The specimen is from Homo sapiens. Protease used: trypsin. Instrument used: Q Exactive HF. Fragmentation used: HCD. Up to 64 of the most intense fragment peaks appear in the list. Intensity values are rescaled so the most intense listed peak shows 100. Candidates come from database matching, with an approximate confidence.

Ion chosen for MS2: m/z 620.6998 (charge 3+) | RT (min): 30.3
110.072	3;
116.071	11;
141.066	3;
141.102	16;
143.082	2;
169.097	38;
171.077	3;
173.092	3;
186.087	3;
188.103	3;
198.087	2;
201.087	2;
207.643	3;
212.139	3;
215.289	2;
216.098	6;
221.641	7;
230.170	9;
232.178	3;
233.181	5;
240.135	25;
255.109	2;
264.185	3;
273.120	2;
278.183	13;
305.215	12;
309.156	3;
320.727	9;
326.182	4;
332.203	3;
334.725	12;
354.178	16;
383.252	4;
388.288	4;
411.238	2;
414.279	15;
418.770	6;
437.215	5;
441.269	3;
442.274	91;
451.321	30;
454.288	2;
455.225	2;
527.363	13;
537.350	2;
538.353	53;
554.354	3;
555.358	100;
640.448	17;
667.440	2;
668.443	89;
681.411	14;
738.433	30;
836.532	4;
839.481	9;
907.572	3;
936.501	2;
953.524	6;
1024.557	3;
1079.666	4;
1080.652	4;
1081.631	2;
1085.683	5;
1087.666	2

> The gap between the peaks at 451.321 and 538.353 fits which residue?
Observed difference: 87.032. Matching residue: serine (S). Residue mass: 87.032.

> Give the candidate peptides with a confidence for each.
[TMTpro]-HLIPAANTGE[Methyl]SK[TMTpro]
Match confidence: fairly high

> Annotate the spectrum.
imm. H at 110.072; int. PA-CO at 141.102; int. AA at 143.082; int. PA at 169.097; int. GE[Methyl]-CO at 173.092; int. AN at 186.087; int. NT-CO at 188.103; int. NT-H2O at 198.087; int. GE[Methyl] at 201.087; int. NT at 216.098; b1++ at 221.641; int. PAA at 240.135; int. NTG-H2O at 255.109; int. NTG at 273.120; b2++ at 278.183; cleaved tag at 305.215; y3-H2O++ at 332.203; b3++ at 334.725; int. PAAN at 354.178; b4++ at 383.252; y5-H2O++ at 411.238; a1 at 414.279; b5++ at 418.770; b1 at 442.274; y1 at 451.321; b6++ at 454.288; int. PAANT at 455.225; a2 at 527.363; b2-H2O at 537.350; y2 at 538.353; b2 at 555.358; a3 at 640.448; b3 at 668.443; y3 at 681.411; y4 at 738.433; b5 at 836.532; y5 at 839.481; b6 at 907.572; y6-NH3 at 936.501; y6 at 953.524; y7 at 1024.557

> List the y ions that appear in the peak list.
y1, y2, y3, y4, y5, y6 and y7.

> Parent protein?
14-3-3 protein epsilon (YWHAE, P62258), residues 107 to 118.

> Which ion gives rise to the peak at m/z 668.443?
m/z 668.443: b3, the first 3 residues (HLI), charge 1+.